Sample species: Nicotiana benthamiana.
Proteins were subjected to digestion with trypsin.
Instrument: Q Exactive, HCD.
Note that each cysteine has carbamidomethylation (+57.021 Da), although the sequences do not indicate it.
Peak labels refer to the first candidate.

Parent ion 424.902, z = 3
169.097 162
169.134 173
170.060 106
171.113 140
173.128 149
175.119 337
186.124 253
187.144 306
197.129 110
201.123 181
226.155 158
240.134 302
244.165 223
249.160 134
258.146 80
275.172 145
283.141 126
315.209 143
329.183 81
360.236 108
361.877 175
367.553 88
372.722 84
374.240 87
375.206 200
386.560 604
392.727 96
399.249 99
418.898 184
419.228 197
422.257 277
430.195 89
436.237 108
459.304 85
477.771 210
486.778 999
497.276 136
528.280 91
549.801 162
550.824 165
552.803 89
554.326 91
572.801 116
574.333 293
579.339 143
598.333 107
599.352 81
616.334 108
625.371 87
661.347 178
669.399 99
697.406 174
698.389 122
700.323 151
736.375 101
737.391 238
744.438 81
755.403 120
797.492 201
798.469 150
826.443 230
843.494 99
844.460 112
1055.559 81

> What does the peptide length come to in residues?
Peptide length = 12 residues.

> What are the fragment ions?
275.172 (y3), 374.240 (y4), 315.209 (y6++), 744.438 (y7), 372.722 (y7++), 422.257 (y8++), 486.778 (y9++), 550.824 (y10++), 367.553 (y10+++), 579.339 (y11++), 386.560 (y11+++), 430.195 (b4), 1055.559 (b10), 528.280 (b10++), 201.123 (y2-NH3), 258.146 (y3-NH3), 477.771 (y9-H2O++), 283.141 (b3-H2O), 418.898 (precursor-H2O+++), 419.228 (precursor-NH3+++)

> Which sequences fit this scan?
DGKEVDRVVGAK
Estimated confidence: confident
Competing matches: -